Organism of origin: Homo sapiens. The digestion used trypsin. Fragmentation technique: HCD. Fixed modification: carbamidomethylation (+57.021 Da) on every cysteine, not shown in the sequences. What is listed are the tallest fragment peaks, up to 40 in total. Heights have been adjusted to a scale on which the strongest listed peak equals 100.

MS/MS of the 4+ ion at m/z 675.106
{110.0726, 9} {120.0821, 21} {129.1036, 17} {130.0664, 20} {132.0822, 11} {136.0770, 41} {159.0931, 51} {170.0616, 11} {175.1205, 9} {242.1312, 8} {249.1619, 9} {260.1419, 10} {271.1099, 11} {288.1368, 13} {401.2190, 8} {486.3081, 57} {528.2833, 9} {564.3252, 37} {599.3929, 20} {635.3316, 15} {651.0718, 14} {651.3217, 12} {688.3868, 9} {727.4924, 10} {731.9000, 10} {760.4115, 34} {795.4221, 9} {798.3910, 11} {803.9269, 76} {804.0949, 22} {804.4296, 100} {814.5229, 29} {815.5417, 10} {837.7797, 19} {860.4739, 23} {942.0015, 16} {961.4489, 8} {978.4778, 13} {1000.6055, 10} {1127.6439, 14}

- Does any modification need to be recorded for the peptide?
  None to report.

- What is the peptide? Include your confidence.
    WTGGGKEVYLSGSFNNWSKLPLTR | 0.99

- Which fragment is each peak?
  804.4296 = y14(2+) M+1, 803.9269 = y14(2+), 486.3081 = y4, 159.0931 = imm. W, 136.0770 = imm. Y, 760.4115 = y13(2+), 814.5229 = y7, 860.4739 = y15(2+), 804.0949 = y22(3+), 120.0821 = imm. F, 599.3929 = y5, 837.7797 = y23(3+), 942.0015 = y16(2+), 288.1368 = b2, 978.4778 = b9, 798.3910 = b8-17, 260.1419 = a2, 1000.6055 = y8, 731.9000 = y12(2+), 727.4924 = y6, 795.4221 = y14-17(2+), 175.1205 = y1, 688.3868 = y11(2+), 961.4489 = b9-17

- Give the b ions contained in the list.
  b2 and b9.

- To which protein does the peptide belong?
  5'-AMP-activated protein kinase subunit beta-1 (PRKAB1, Q9Y478), residues 84 to 107.